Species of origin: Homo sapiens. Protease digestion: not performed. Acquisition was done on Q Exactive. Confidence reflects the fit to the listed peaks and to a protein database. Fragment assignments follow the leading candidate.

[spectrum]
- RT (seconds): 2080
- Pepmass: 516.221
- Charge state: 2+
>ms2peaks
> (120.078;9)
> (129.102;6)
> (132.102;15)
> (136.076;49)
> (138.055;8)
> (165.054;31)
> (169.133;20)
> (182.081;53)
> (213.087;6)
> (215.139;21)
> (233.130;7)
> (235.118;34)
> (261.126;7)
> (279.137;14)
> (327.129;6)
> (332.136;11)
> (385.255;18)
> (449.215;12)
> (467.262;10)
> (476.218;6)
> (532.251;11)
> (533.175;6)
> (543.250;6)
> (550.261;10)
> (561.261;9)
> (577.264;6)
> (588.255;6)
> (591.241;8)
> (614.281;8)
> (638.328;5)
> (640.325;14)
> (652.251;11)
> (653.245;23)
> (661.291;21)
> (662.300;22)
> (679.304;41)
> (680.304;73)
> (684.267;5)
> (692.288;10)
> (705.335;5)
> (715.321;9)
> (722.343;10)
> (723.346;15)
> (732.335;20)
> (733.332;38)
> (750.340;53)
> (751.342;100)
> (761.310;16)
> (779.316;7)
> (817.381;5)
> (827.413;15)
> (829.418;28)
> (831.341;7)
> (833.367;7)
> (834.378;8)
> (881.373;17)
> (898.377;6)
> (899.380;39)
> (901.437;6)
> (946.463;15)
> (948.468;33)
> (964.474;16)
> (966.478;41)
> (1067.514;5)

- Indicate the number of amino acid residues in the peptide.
  9 residues.

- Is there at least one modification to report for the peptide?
  Negative.

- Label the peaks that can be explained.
  182.081 y1 +Y
577.264 b5
692.288 b6 +D
779.316 b7 +S
652.251 y6-H2O
653.245 y6-NH3
761.310 b7-H2O
136.076 immonium Y

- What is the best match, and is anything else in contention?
  TPYSQDSAY (near certain)
Probably co-isolated: HPDVTEAM[+15.9949]L (2+), giving y1 132.102, b2 235.118, y2 279.137, b4 449.215, b5 550.261, b6 679.304, b7 750.340